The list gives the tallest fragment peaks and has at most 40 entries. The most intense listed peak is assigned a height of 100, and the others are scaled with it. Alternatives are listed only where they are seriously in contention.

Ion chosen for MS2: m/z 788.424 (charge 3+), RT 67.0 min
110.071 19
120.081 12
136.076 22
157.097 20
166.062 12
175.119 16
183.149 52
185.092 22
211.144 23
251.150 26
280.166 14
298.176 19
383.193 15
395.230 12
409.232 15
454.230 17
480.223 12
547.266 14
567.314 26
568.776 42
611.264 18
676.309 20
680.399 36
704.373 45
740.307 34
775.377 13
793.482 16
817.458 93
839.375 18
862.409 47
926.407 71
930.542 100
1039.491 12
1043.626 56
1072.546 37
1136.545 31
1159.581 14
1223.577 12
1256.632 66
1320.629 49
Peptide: IHPGVEALLLPSPISVEMSAM(+15.99)R
Reliability: good
Runners-up: IHPGVEALLLPSPISVEM(+15.99)SAMR, speculative
Positional isomers that this scan does not fully resolve.
Chemical formula: C104H175N27O31S2 | Neutral mass: 2362.250 Da | Specificity: one end was not made by the enzyme | Stretches of unproven order: I1-H2, P3-A7, S19-M21
Assignments, taking the likeliest candidate:
110.071 19 immonium H
120.081 12 ?
136.076 22 ?
157.097 20 int(GV)
166.062 12 ?
175.119 16 y1
183.149 52 int(LP-CO)
185.092 22 int(PS)
211.144 23 int(LP)
251.150 26 b2
280.166 14 int(LPS-H2O)
298.176 19 int(LPS)
383.193 15 int(PGVE)
395.230 12 int(LPSP)
409.232 15 b8++
454.230 17 int(PGVEA)
480.223 12 y4
547.266 14 y5-CH4SO
567.314 26 int(PGVEAL)
568.776 42 y10++
611.264 18 y5
676.309 20 y6-CH4SO
680.399 36 ?
704.373 45 b7
740.307 34 y6
775.377 13 y7-CH4SO
793.482 16 ?
817.458 93 b8
839.375 18 y7
862.409 47 y8-CH4SO
926.407 71 y8
930.542 100 b9
1039.491 12 y9
1043.626 56 b10
1072.546 37 y10-CH4SO
1136.545 31 y10
1159.581 14 y11-CH4SO
1223.577 12 y11
1256.632 66 y12-CH4SO
1320.629 49 y12

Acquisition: Protease used: trypsin. Dissociation method: HCD.